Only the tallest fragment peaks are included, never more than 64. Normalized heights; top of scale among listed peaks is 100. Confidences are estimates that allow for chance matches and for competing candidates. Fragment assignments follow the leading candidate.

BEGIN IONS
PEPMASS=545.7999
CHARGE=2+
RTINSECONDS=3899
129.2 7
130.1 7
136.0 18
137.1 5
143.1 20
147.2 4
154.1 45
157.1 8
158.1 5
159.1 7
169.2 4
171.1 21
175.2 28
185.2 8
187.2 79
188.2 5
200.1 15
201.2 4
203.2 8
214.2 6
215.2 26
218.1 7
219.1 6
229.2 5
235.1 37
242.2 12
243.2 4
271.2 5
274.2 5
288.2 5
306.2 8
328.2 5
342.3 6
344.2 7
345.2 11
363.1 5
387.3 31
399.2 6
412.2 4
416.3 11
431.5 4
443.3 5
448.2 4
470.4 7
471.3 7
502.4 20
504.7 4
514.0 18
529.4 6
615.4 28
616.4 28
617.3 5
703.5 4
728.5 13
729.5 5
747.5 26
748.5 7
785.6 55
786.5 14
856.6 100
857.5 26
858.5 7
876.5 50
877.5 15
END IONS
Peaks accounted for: 175.2 y1+ +R | 274.2 y2+ +V | 387.3 y3+ +L | 502.4 y4+ +D | 615.4 y5+ +I | 728.5 y6+ +L | 785.6 y7+ +G | 856.6 y8+ +A | 235.1 b2+ +SM[Oxidation] | 306.2 b3+ +A | 363.1 b4+ +G | 157.1 y1-H2O+ | 288.2 b3-H2O+ | 345.2 b4-H2O+ | 448.2 a5+ | 729.5 y6+ M+1 | 786.5 y7+ M+1 | 857.5 y8+ M+1
Proposed peptide: SM[Oxidation]AGLIDLVR
Posterior probability: 99%
Molecular formula: C46H83N13O15S
Precursor error: +0.0 ppm
Share of listed intensity explained: 42%
Bond coverage: 8 of 9
Source protein: 1-aminocyclopropane-1-carboxylate deaminase (MSMEG_6740, A0R710)
Precursor neutral mass: 1089.585 Da
Order not shown by the fragments: S1-M2

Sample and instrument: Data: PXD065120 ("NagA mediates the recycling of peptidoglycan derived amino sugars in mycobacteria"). The sample is from Mycolicibacterium smegmatis. Recorded for this sample: material: whole cells; medium: Middlebrook 7H9; time: mid-exponential phase (OD600 0.8); genotype: wild type. The sample was digested using trypsin. MS used: Orbitrap Fusion. Low-resolution MS/MS; allow 0.5 m/z on fragment masses.